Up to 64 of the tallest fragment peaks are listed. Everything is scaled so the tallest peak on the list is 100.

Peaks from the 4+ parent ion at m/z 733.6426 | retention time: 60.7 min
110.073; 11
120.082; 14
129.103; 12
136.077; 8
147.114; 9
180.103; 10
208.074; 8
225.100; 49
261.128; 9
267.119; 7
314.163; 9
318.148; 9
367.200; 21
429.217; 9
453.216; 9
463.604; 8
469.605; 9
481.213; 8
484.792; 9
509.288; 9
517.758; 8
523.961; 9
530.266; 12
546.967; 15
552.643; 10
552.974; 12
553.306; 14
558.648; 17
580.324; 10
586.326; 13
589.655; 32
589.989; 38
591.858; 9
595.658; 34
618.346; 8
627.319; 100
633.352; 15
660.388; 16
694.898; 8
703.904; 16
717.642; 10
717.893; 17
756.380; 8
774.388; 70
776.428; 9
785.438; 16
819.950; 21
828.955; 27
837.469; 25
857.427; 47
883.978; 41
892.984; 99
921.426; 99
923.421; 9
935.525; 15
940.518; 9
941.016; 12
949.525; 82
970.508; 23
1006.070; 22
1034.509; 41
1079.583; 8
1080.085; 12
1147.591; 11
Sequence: SHGKVKAFITLHSYSQLLM[Oxidation]FPYGYK, very strong, 99%
Modifications: oxidation on M19
Calculated mass: 2930.5153 Da
Precursor error: +8.9 ppm
Explained intensity: 82%
Bonds covered: 16 of 24
Observed mass: 2930.541 Da
Residues whose order the peaks leave open: S1-H2, G3-V5, K6-I9, T10-L11, G23-Y24
Fragment matches: 627.32: y5 | 892.98: b16++ | 921.43: y7 | 949.53: b17++ | 774.39: y6 | 225.10: b2 | 857.43: y7-CH4SO | 1034.51: y8 | 883.98: b16-H2O++ | 595.66: b16+++ | 828.96: b15++ | 970.51: y8-CH4SO | 1006.07: b18++ | 819.95: b15-H2O++ | 367.20: y3 | 717.89: precursor-CH4SO++++ M+1 | 660.39: b12++ | 785.44: b14++ | 703.90: b13++ | 633.35: b17+++ | 120.08: Imm-F | 553.31: b15+++ M+1 | 941.02: b17-NH3++ | 552.97: b15+++ | 129.10: y1-H2O | 530.27: y4 | 1080.09: b19++ M+1 | 110.07: Imm-H | 1147.59: y9 | 717.64: precursor-CH4SO++++ | 484.79: b9++ | 776.43: b14-H2O++ | 591.86: b11++ | 314.16: y5++ | 318.15: internal PYG | 509.29: b5 | 147.11: y1 | 523.96: b14+++ | 469.61: b13+++ | 261.13: internal LM[Oxidation] | 940.52: b17-H2O++ | 517.76: y8++ | 136.08: Imm-Y | 1079.58: b19++ | 694.90: b13-H2O++ | 481.21: internal PYGY

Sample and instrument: The sample was obtained from Homo sapiens. Digest: trypsin. The technique used to fragment the peptides was HCD.